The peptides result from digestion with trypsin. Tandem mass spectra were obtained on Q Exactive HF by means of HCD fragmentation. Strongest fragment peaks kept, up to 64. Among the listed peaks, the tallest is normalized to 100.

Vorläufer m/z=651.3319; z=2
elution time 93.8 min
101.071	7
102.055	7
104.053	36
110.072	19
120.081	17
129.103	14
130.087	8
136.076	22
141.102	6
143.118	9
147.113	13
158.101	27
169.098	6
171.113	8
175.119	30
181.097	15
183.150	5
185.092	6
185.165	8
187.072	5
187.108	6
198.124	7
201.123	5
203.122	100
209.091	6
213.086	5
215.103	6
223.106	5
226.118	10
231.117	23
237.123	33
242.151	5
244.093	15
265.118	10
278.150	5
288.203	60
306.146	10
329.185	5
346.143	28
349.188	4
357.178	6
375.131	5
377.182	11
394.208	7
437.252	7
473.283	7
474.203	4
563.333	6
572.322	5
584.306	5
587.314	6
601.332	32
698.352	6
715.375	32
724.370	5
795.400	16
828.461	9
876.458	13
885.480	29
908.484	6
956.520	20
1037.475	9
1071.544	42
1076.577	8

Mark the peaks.
175.12 (y1), 288.20 (y2), 601.33 (y5), 715.38 (y6), 828.46 (y7), 885.48 (y8), 956.52 (y9), 1071.54 (y10), 231.12 (b2), 346.14 (b3), 474.20 (b5), 584.31 (y5-NH3), 698.35 (y6-NH3), 349.19 (y6-H2O²⁺), 203.12 (a2), 143.12 (int(GI-CO)), 171.11 (int(GI)), 187.07 (int(DA)), 187.11 (int(VD-CO)), 215.10 (int(VD)), 242.15 (int(AGI)), 244.09 (int(DAG)), 357.18 (int(DAGI)), 104.05 (imm. M)

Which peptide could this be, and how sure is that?
#1 MVDAGINPTDLR (99%)

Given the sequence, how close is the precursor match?
The calculated m/z equals 651.3295; accordingly, the error equals +3.6 ppm.

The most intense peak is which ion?
The identity of the m/z 203.122 peak is a2: the first 2 residues (MV), charge 1+, minus CO.

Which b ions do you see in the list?
b2, b3 and b5.

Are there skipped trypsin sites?
None.